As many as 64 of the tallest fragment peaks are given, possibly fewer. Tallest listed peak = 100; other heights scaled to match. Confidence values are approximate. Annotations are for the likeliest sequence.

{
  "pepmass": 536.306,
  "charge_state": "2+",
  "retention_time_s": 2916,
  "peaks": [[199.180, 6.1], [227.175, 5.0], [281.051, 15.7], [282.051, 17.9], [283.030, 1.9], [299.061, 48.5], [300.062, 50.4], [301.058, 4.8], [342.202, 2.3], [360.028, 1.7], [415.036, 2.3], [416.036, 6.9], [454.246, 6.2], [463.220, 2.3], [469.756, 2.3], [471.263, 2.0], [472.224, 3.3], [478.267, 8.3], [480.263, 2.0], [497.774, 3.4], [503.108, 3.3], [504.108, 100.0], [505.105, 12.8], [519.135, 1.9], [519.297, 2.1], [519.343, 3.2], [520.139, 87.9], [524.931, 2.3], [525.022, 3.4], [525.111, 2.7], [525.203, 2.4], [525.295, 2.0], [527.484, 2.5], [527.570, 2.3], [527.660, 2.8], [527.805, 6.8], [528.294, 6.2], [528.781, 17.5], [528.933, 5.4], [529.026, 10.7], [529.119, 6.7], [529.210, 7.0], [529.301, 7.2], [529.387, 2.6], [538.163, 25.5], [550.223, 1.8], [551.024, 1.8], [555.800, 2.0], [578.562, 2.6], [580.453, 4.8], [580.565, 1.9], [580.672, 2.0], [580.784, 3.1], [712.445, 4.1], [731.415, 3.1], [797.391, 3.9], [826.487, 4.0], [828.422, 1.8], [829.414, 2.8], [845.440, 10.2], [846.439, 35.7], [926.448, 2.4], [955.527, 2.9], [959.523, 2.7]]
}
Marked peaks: y7 (845.440); b2 +IL (227.175); b3 +D (342.202); y7-NH3 (828.422); a2 (199.180)
Peptide call: ILDQKINEV (confidence 0.35)
Measured neutral mass: 1070.597 Da

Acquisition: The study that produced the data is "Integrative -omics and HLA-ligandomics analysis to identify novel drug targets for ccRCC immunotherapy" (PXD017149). This one is from Homo sapiens. Experimental condition: material: tumor tissue; clinical group: clear cell renal cell carcinoma; extract: HLA class I peptides (W6/32 immunoprecipitation). Take into account that no protease digestion was applied to these peptides. MS instrument: LTQ Orbitrap | fragmentation: CID.